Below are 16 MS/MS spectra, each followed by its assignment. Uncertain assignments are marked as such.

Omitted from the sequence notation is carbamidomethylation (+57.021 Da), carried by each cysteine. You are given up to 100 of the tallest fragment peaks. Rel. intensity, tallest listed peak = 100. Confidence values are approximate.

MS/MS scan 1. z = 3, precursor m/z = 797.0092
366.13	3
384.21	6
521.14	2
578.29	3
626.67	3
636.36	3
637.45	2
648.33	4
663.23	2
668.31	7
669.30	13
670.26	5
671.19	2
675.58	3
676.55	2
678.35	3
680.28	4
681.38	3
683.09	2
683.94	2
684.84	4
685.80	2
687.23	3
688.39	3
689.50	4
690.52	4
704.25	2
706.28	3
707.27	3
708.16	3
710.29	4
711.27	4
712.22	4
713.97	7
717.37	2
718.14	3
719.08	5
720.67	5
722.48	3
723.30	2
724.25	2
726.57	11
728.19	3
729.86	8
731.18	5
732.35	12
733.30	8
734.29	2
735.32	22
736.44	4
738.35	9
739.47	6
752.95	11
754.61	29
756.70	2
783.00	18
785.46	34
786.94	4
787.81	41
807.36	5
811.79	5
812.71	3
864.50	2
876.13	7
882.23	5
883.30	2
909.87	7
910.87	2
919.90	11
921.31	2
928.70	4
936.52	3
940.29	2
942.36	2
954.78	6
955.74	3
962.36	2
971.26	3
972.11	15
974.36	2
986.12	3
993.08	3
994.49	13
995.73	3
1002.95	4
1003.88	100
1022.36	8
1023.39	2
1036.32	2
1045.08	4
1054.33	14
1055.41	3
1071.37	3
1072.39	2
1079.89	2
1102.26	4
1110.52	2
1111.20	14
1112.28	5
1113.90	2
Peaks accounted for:
b12-H2O++ 752.95
b15++ or y15++ 1003.88
b8 or y16++ 1054.33
Proposed peptides: {"S(+79.97)NTQLWLMVTS(+79.97)TKLY(+79.97)HAR": "25%", "S(+79.97)NTQLWLMVT(+79.97)STKLY(+79.97)HAR": "25%", "S(+79.97)NTQLWLMVTST(+79.97)KLY(+79.97)HAR": "15%", "S(+79.97)NTQLWLMVT(+79.97)ST(+79.97)KLYHAR": "5%"}
The peaks do not settle the modification site.

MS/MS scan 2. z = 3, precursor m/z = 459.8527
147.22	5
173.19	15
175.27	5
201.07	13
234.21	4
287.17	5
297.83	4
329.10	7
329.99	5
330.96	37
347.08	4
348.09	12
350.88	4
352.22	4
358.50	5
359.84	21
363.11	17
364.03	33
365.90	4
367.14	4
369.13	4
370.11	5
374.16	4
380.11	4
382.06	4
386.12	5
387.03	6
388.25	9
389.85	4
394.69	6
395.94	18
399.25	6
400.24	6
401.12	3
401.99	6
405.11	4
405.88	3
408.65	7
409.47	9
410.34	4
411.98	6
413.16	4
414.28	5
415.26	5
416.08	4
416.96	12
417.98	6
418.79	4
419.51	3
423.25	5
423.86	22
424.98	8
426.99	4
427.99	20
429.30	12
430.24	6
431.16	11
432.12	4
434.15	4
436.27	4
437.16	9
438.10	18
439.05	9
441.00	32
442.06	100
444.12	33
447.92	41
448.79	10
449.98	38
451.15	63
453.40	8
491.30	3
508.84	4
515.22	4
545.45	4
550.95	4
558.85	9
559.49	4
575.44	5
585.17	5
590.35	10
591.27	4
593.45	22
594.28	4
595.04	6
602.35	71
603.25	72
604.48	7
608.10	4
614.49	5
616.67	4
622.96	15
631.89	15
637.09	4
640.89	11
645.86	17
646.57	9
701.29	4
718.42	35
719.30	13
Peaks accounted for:
y6++ 330.96
y9++ +AIG 451.15
b8++ 423.86
b11++ +LED 602.35
b9-H3PO4++ 431.16
b11-H2O++ 593.45
Proposed peptides: {"T(+79.97)S(+79.97)QAIGAGLEDR": "40%"}

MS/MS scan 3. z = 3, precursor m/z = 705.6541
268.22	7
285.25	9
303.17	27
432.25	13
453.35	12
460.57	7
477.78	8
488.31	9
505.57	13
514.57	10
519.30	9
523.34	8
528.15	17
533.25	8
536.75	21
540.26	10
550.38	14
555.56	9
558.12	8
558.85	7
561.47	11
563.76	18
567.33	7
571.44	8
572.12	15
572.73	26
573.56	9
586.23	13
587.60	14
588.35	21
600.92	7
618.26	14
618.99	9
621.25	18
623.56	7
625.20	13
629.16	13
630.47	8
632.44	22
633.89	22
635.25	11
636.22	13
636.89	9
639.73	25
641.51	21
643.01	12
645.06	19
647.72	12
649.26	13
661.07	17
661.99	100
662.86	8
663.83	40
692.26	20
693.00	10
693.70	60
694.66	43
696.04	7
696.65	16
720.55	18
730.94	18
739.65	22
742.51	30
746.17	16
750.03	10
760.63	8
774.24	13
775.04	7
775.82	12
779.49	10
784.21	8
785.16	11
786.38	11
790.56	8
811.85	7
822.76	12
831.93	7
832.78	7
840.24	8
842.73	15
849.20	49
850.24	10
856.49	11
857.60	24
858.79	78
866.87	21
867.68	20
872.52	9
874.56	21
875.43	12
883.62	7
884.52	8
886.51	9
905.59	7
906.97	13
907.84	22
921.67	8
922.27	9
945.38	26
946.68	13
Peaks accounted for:
y2 +QR 303.17
y3 +E 432.25
y4 +E 561.47
y5 +A 632.44
y7 +QN 874.56
y8 +A 945.38
y13++ 779.49
y15++ +VS 872.52
b13++ 742.51
y12-H3PO4++ 661.99
b2-NH3 268.22
b4-H2O 453.35
b13-H3PO4++ 693.70
b2 or y2-H2O 285.25
b16++ or y16-H2O++ 906.97
y7 isotope 875.43
Proposed peptides: {"KRSVSHGS(+79.97)NHAQNAEEQR": "80%", "KRSVS(+79.97)HGSNHAQNAEEQR": "15%"}
The peaks do not settle the modification site.

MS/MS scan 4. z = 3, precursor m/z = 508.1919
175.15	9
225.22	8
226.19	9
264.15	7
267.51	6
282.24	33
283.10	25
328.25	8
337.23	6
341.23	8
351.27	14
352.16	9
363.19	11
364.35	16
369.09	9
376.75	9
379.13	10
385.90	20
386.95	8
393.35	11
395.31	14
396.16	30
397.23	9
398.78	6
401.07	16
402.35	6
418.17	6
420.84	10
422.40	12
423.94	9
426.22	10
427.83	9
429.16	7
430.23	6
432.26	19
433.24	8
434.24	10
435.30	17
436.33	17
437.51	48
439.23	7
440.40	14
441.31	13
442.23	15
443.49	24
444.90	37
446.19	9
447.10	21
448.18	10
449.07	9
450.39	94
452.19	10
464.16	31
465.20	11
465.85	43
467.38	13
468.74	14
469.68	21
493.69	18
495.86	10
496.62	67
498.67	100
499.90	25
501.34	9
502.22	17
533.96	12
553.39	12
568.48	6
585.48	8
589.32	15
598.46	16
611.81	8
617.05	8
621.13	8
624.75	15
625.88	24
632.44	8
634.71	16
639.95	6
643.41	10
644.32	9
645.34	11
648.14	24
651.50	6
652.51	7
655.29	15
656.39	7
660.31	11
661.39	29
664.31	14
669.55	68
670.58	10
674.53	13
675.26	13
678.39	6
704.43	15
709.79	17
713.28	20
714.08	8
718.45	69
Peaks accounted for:
y4 452.19
y7++ +S(+79.97)S(+79.97)I 450.39
y8++ +S(+79.97) 533.96
b6++ 396.16
b4-H2O 439.23
b11-H3PO4++ 639.95
Proposed peptides: {"EAQKS(+79.97)S(+79.97)S(+79.97)IASFK": "30%", "EAQKS(+79.97)S(+79.97)SIAS(+79.97)FK": "25%", "EAQKS(+79.97)SS(+79.97)IAS(+79.97)FK": "20%", "EAQKSS(+79.97)S(+79.97)IAS(+79.97)FK": "20%"}
The peaks do not settle the modification site.

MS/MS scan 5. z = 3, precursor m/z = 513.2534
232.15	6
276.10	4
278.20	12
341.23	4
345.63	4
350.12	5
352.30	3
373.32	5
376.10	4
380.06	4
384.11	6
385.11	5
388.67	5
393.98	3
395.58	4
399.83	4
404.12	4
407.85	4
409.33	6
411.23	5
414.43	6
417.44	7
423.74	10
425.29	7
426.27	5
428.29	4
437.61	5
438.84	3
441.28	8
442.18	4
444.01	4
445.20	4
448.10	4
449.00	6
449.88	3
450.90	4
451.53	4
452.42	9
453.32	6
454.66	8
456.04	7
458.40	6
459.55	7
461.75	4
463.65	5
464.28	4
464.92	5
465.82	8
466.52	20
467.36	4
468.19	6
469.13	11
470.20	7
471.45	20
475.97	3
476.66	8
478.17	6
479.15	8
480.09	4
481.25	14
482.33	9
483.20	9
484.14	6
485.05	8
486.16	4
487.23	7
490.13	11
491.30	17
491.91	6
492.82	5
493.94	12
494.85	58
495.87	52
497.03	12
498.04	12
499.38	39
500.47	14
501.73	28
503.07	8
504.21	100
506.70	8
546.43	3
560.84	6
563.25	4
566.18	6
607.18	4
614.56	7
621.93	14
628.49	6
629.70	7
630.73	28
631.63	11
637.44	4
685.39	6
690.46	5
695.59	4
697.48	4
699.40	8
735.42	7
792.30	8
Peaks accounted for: nothing assigned
Proposed peptides: unidentified

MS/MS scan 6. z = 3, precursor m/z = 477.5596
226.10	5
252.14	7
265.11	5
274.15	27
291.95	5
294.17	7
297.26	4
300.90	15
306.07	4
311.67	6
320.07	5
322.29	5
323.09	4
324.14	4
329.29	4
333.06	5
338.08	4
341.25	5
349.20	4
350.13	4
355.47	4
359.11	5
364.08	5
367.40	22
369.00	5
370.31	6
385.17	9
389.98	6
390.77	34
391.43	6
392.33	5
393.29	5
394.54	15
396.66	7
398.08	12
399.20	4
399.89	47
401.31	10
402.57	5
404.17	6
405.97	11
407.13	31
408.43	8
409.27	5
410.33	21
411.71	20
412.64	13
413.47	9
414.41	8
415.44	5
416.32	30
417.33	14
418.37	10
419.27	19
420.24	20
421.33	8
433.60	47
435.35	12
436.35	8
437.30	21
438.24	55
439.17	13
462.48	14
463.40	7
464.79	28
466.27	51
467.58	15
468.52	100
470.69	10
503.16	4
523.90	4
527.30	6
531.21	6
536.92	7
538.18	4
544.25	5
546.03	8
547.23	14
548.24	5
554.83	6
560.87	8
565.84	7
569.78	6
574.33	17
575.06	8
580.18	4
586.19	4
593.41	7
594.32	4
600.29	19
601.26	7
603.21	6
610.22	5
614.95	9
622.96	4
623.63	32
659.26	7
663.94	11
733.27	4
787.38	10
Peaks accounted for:
y5 600.29
y5++ 300.90
y10++ 623.63
b5 527.30
b8++ +HS(+79.97)P 464.79
y9-H3PO4++ 546.03
y10-H3PO4++ 574.33
b7-H3PO4++ 367.40
b7-H2O++ or y11-H3PO4+++ 407.13
y5 isotope 601.26
Proposed peptides: {"NAGQRHS(+79.97)PLSQR": "99%"}
Modified residues: phosphorylation on S7
Elemental formula: C54H92N23O21P
Mass error: -0.4 ppm
Matched intensity: 15%
Residues the ladder does not order: N1-A2, G3-R5, H6-S7, L9-R12

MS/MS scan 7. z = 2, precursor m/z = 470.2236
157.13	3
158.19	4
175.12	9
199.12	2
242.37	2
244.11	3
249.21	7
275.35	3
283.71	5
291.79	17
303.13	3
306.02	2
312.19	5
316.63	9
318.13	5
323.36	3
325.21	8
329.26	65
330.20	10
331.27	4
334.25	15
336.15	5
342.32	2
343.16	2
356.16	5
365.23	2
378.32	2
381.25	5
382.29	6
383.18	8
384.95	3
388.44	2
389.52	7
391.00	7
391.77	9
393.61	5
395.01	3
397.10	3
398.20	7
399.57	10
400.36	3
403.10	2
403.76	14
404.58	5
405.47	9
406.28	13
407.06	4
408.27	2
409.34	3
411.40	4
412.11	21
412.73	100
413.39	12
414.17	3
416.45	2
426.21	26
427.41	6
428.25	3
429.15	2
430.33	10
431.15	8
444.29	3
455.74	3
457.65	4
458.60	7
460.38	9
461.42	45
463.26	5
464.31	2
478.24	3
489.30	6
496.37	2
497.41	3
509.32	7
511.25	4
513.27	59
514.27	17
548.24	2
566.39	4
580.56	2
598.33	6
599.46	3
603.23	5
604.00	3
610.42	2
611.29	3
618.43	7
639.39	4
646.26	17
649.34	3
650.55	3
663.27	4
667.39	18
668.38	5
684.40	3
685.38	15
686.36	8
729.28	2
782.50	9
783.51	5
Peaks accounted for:
y1 +R 175.12
y3 +PG 329.26
b2 +SR 244.11
b4 +SL 444.29
b5 +S(+79.97) 611.29
b7++ +PG 383.18
y4-H3PO4 398.20
y5-H3PO4 511.25
y6-H3PO4 598.33
b4-H2O 426.21
b5-H3PO4 513.27
b6-H3PO4 610.42
b7-H3PO4 667.39
b7-H3PO4++ 334.25
a3 303.13
precursor-H2O++ 461.42
b5-H3PO4 isotope 514.27
y6-H3PO4 isotope 599.46
b7-H3PO4 isotope 668.38
Proposed peptides: {"SRSLS(+79.97)PGR": "98%"}
Modified residues: phosphorylation on S5
Elemental formula: C34H63N14O15P
Mass error: -0.9 ppm
Matched intensity: 36%
Residues the ladder does not order: S1-R2, S3-L4, P6-G7

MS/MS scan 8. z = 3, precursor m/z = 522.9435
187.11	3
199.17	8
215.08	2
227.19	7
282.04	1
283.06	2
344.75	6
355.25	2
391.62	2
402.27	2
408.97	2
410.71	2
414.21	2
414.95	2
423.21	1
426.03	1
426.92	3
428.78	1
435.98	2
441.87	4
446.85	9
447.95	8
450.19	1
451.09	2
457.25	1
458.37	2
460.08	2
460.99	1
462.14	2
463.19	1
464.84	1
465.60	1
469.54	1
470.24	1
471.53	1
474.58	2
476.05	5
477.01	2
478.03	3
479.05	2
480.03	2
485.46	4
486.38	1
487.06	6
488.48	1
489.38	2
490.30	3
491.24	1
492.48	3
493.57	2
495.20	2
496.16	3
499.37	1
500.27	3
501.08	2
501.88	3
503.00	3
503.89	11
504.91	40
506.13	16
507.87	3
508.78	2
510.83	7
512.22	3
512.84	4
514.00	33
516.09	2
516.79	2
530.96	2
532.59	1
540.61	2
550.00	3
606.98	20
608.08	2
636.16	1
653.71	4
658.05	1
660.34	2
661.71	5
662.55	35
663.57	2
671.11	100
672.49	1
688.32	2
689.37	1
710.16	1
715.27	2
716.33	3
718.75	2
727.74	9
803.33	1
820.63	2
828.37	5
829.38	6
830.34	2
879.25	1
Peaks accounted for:
y10++ 606.98
b8++ 512.84
b11++ +GLE 662.55
y2-NH3 227.19
y12-H3PO4++ 671.11
b8-H2O++ 503.89
b9-H3PO4++ 492.48
Proposed peptides: {"QLIIFIT(+79.97)DGLEPK": "70%", "LLFIKADSDGPDFK as its M+1 isotope": "25%"}

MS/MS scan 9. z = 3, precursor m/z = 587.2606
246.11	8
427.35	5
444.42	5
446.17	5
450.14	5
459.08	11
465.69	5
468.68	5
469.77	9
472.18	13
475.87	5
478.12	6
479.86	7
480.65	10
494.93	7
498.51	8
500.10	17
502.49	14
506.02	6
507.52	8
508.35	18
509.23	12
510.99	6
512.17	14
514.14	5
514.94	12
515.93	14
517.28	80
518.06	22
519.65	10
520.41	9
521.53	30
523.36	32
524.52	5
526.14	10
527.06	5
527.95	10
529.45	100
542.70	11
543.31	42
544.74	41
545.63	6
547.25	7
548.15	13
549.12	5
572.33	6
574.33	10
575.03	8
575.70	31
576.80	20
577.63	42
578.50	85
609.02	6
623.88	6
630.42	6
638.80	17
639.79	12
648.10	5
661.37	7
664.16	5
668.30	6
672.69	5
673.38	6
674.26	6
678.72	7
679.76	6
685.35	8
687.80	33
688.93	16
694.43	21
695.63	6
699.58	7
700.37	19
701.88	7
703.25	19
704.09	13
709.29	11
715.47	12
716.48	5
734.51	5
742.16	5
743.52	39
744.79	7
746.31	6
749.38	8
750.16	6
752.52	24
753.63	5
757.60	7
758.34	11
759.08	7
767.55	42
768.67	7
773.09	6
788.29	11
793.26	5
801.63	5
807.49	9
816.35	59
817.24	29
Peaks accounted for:
y9++ 543.31
y15++ 816.35
y15+++ 544.74
y5-H2O 574.33
b15-H3PO4++ 758.34
b9++ or b10-H3PO4++ 472.18
y15-H3PO4++ or y14++ 767.55
b15++ or y15-H2O++ 807.49
Proposed peptides: {"KPGGPS(+79.97)AST(+79.97)PKTQTDK": "45%", "KPGGPSAS(+79.97)T(+79.97)PKTQTDK": "35%", "KPGGPS(+79.97)AS(+79.97)TPKTQTDK": "5%"}
The peaks do not settle the modification site.

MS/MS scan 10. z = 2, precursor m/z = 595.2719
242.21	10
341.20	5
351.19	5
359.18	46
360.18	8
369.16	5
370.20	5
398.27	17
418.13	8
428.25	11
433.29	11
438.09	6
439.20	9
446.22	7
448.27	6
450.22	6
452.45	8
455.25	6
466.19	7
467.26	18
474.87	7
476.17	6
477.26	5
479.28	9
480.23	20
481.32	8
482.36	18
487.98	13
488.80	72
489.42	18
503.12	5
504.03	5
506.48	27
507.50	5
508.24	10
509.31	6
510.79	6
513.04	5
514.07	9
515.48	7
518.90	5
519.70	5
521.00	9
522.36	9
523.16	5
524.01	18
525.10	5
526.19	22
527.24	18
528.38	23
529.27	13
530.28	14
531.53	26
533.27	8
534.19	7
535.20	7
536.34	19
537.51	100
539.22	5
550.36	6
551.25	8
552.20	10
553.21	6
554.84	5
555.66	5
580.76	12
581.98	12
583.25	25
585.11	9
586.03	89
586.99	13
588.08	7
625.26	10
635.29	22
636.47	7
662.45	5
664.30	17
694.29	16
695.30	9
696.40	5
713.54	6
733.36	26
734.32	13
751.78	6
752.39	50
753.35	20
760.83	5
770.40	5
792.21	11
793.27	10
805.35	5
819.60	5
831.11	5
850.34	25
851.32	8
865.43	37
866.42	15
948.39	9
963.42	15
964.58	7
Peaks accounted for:
y3 +PSR 359.18
y4 +S(+79.97) 526.19
y5 +V 625.26
y6 +S(+79.97) 792.21
y8 +GV 948.39
b2 +KL 242.21
b4 +GV 398.27
b6 +S(+79.97)V 664.30
y3-H2O 341.20
y4-H3PO4 428.25
y6-H3PO4 694.29
y8-H3PO4 850.34
y9-H3PO4 963.42
b5-H3PO4 467.26
b7-H3PO4 733.36
y4-H2O or b9++ 508.24
precursor-H2O++ 586.03
y3 isotope 360.18
y6-H3PO4 isotope 695.30
b7-H3PO4 isotope 734.32
y8-H3PO4 isotope 851.32
y9-H3PO4 isotope 964.58
Proposed peptides: {"KLGVS(+79.97)VS(+79.97)PSR": "95%"}
Modified residues: phosphorylation on S5 and phosphorylation on S7
Elemental formula: C44H82N14O20P2
Mass error: -1.1 ppm
Matched intensity: 29%
Residues the ladder does not order: K1-L2, G3-V4, P8-R10

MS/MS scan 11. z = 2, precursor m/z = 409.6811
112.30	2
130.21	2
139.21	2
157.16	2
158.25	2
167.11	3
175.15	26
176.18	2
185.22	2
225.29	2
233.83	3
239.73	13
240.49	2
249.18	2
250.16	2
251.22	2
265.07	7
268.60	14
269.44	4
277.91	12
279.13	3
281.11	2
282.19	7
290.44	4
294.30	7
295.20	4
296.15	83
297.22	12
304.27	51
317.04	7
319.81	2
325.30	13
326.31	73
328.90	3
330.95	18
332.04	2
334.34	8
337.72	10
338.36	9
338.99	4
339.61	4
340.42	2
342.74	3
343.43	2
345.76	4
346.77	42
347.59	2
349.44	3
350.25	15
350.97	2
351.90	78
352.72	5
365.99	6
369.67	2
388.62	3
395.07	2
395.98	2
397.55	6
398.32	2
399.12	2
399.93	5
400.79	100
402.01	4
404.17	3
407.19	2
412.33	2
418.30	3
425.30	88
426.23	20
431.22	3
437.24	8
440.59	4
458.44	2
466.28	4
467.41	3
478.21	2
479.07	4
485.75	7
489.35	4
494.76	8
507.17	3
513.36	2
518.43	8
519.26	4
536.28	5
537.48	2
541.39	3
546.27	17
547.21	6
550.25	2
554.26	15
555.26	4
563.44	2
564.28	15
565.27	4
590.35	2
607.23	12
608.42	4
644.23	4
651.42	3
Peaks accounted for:
y1 +R 175.15
y6 651.42
y6++ 326.31
b2 +S(+79.97)Q 296.15
b6 644.23
b2-H2O 277.91
b5-H3PO4 489.35
b6-H3PO4 546.27
precursor-H2O++ 400.79
b6-H3PO4 isotope 547.21
Proposed peptides: {"S(+79.97)QPPPGR": "95%"}
Modified residues: phosphorylation on S1
Elemental formula: C31H52N11O13P
Mass error: -0.9 ppm
Matched intensity: 33%
Residues the ladder does not order: P3-G6

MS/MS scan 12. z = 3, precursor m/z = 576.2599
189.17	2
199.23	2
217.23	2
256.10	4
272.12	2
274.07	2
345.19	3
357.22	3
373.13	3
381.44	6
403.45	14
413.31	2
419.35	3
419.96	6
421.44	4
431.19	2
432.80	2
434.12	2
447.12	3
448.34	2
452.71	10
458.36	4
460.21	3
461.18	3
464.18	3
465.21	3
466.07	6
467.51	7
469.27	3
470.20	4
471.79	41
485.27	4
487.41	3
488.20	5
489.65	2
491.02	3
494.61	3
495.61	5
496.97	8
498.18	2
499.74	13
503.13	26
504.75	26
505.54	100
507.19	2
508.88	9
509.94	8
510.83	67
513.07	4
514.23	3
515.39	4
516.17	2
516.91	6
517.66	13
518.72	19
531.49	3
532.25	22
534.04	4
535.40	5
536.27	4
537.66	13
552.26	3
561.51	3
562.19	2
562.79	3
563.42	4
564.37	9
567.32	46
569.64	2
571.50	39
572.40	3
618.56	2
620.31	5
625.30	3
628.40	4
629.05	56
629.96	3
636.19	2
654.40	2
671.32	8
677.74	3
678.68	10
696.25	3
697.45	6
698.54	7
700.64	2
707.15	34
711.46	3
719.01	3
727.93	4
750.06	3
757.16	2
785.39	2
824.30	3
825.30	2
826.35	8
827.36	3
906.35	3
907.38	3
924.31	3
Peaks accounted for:
b2 +DT 217.23
b3 +G 274.07
b4 +V 373.13
b5 +D 488.20
b6 +H 625.30
b7 +A 696.25
b8 +Q 824.30
y9-H3PO4++ 503.13
y10-H3PO4++ 571.50
y11-H3PO4++ 629.05
y12-H3PO4++ 678.68
y13-H3PO4++ 707.15
y13-H3PO4+++ 471.79
y14-H3PO4+++ 505.54
y14-H2O+++ or y14-NH3+++ 532.25
Proposed peptides: {"DTGVDHAQPRPPS(+79.97)NR": "99%"}
Modified residues: phosphorylation on S13
Elemental formula: C67H108N25O27P
Mass error: -0.3 ppm
Matched intensity: 41%
Residues the ladder does not order: D1-T2, P9-R15

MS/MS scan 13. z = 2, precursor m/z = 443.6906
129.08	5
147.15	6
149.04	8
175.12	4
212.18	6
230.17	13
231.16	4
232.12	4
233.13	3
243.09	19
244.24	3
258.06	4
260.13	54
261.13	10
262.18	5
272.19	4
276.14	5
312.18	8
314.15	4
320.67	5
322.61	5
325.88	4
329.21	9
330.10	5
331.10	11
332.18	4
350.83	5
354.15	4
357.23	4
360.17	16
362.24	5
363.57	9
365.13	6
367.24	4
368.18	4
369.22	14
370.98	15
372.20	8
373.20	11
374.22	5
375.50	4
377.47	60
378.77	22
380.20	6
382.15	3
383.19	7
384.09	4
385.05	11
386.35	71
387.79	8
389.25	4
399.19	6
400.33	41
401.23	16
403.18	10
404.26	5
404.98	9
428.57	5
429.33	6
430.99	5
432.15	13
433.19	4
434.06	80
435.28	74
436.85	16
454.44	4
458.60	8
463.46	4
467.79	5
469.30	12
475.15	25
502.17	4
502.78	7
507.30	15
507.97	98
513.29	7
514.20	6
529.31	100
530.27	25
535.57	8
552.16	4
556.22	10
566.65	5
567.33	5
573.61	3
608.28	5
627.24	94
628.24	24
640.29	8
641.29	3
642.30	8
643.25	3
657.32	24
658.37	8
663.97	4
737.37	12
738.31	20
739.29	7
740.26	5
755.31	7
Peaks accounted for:
y1 +K 147.15
y2 +L 260.13
y3 +A 331.10
y5 +SG 475.15
b5 556.22
b6 +A 627.24
y2-NH3 243.09
b6-H3PO4 529.31
y6 or b7-H3PO4 642.30
b6-H3PO4 isotope 530.27
b6 isotope 628.24
Proposed peptides: {"M(+15.99)PS(+79.97)SGALK": "80%", "MQAS(+79.97)IEK": "5%"}
The fragments do not clearly separate these candidates.

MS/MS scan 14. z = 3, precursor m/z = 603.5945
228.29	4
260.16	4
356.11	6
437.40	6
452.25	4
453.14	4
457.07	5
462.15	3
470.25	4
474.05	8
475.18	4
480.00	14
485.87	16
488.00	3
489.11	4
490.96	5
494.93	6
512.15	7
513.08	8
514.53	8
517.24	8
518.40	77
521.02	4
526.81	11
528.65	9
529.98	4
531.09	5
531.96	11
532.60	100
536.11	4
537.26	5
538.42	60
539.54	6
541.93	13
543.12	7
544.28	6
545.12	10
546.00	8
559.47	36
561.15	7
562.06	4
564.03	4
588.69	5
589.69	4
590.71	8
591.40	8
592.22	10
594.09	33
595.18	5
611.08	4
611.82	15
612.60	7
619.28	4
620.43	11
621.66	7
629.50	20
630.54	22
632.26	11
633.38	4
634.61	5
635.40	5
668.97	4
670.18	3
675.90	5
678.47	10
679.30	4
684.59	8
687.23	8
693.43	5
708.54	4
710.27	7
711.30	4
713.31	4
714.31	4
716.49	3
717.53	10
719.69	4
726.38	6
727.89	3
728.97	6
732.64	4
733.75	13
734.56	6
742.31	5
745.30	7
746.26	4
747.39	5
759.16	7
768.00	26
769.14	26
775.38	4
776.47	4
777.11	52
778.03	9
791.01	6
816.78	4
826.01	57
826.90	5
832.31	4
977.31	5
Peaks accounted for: nothing assigned
Proposed peptides: unidentified

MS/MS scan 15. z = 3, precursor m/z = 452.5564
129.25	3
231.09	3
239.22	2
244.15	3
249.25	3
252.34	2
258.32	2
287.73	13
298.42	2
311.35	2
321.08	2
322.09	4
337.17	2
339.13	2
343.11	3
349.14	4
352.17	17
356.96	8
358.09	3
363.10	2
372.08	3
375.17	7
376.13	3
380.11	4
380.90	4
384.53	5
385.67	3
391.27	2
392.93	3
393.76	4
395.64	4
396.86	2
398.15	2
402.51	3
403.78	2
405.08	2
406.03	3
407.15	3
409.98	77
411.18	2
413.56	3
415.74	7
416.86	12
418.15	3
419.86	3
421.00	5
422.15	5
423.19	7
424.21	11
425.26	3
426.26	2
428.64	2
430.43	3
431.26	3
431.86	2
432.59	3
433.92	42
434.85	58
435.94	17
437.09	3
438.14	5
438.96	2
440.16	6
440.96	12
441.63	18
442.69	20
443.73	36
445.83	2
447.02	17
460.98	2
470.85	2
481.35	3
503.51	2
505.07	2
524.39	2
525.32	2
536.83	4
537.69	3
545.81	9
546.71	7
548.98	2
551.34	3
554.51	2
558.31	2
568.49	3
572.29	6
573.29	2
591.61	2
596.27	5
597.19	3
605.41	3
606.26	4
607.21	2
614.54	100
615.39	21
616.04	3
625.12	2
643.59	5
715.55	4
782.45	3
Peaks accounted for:
y5 614.54
y7++ +SS(+79.97) 434.85
y5 isotope 615.39
Proposed peptides: {"DISATSS(+79.97)VLNLR": "60%", "DISATS(+79.97)SVLNLR": "20%", "DIS(+79.97)ATSSVLNLR": "10%", "DISAT(+79.97)SSVLNLR": "5%"}
The peaks do not settle the modification site.

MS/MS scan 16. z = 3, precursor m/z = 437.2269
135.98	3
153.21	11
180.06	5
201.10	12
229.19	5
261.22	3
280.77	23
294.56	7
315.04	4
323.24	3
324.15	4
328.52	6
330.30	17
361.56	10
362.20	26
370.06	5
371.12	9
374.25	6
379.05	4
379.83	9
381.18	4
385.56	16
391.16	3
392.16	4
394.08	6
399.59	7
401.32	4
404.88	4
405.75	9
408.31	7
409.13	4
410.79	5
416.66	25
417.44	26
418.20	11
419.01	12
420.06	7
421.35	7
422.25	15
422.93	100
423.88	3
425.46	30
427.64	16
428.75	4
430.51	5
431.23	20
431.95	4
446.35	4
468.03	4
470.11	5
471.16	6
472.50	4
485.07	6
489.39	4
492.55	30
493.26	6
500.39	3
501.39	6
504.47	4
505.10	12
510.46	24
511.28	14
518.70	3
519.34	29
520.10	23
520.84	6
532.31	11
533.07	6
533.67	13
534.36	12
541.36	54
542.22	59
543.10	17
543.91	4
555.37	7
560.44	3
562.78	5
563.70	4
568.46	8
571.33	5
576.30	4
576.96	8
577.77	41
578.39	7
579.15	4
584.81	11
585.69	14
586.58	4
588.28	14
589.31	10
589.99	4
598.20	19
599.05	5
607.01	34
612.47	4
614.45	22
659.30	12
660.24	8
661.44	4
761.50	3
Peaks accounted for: nothing assigned
Proposed peptides: none found

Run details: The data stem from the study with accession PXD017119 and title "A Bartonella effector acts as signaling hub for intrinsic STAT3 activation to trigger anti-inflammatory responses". The sample derives from Mus musculus. What were the spectra measured on? LTQ Orbitrap Elite. The fragment scans are low resolution (about ±0.5 m/z).